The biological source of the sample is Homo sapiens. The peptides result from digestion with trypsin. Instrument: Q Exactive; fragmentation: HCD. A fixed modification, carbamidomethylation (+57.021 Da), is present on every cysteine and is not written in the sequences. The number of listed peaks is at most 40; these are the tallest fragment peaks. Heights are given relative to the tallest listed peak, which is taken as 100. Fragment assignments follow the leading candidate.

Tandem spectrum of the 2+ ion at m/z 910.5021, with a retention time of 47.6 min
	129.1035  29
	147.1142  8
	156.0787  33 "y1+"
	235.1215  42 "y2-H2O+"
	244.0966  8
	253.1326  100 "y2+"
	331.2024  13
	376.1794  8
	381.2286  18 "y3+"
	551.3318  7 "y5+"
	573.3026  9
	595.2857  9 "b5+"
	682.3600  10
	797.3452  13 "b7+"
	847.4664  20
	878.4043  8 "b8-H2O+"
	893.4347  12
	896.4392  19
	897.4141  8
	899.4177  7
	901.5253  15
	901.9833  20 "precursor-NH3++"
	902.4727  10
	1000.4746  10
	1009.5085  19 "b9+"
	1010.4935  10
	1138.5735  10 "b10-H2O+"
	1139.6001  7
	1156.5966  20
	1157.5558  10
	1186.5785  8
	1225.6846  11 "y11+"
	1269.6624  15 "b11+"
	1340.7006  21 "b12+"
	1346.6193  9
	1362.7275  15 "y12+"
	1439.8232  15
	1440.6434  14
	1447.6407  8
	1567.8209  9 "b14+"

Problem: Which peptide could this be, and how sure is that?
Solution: ETVQHSDVLFLAVKPH
Chance of being right: 99%

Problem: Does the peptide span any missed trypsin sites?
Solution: It has none.

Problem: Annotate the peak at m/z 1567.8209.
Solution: What appears at m/z 1567.8209 is b14+, namely the first 14 residues (ETVQHSDVLFLAVK), charge 1+.